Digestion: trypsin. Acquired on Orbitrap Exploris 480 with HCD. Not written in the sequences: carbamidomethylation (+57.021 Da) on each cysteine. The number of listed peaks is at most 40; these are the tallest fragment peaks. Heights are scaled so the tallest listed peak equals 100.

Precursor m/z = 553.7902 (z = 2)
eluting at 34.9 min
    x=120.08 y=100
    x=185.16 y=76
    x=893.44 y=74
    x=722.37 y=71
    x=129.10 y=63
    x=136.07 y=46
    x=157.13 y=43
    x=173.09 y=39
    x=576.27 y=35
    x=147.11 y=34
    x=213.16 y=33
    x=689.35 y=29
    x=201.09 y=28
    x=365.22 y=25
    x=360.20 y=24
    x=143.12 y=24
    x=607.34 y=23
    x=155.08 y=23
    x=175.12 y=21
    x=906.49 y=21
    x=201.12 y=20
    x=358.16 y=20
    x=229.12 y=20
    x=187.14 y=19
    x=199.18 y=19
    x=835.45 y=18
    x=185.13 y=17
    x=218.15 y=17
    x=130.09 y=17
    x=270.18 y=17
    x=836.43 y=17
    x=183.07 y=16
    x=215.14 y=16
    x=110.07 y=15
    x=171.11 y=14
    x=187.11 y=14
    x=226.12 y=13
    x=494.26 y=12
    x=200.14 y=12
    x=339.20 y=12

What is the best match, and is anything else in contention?
- EAAIDLEFAK - very high

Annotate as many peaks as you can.
147.11 (y1), 218.15 (y2), 365.22 (y3), 494.26 (y4), 607.34 (y5), 722.37 (y6), 835.45 (y7), 906.49 (y8), 201.09 (b2), 129.10 (y1-18), 130.09 (y1-17), 200.14 (y2-18), 201.12 (y2-17), 183.07 (b2-18), 173.09 (a2), 358.16 (int(DLE)), 120.08 (immonium F)

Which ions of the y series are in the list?
y1, y2, y3, y4, y5, y6, y7 and y8.

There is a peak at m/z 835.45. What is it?
The m/z 835.45 peak is y7, meaning the last 7 residues (IDLEFAK), charge 1+.

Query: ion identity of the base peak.
You are looking at immonium F at m/z 120.08, which corresponds to the immonium ion of phenylalanine.